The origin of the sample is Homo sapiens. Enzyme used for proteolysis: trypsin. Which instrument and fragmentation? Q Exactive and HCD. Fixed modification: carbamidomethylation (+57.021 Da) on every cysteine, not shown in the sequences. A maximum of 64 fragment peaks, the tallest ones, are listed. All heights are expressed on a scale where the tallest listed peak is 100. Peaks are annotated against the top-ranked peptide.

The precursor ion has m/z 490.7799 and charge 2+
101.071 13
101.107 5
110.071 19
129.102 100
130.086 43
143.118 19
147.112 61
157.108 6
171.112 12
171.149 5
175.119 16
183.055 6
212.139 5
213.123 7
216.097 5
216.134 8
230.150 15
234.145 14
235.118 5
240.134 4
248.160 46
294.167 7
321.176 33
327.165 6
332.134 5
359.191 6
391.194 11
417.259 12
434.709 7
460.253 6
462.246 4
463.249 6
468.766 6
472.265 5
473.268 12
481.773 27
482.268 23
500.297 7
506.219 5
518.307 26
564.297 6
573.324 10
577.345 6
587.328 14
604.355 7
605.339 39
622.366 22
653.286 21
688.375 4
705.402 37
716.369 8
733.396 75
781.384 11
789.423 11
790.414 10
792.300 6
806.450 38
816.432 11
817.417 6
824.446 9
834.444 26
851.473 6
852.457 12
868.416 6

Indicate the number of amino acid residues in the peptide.
8 amino acid residues.

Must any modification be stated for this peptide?
None.

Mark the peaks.
147.112 y(1) +K
248.160 y(2) +T
463.249 y(4) +SQ
564.297 y(5) +T
824.446 y(7) +FL
417.259 b(3) +RFL
518.307 b(4) +T
605.339 b(5) +S
733.396 b(6) +Q
834.444 b(7) +T
129.102 y(1)-H2O
130.086 y(1)-NH3
230.150 y(2)-H2O
359.191 y(3)-NH3
500.297 b(4)-H2O
587.328 b(5)-H2O
294.167 b(5)-H2O 2+
716.369 b(6)-NH3
816.432 b(7)-H2O
817.417 b(7)-NH3
577.345 a(5)
705.402 a(6)
806.450 a(7)
481.773 prec-H2O 2+
482.268 prec-NH3 2+
216.097 int SQ
101.071 Imm-Q
101.107 Imm-K

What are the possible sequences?
1. RFLTSQTK, probability 0.99

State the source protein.
Leucine-rich repeat-containing protein 47 (LRRC47, Q8N1G4), residues 354 to 361.

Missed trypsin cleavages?
1 in total, after R1.

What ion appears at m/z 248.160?
m/z: 248.160 | Ion: y(2) | Description: the last 2 residues (TK), charge 1+

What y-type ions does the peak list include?
y1, y2, y4, y5 and y7.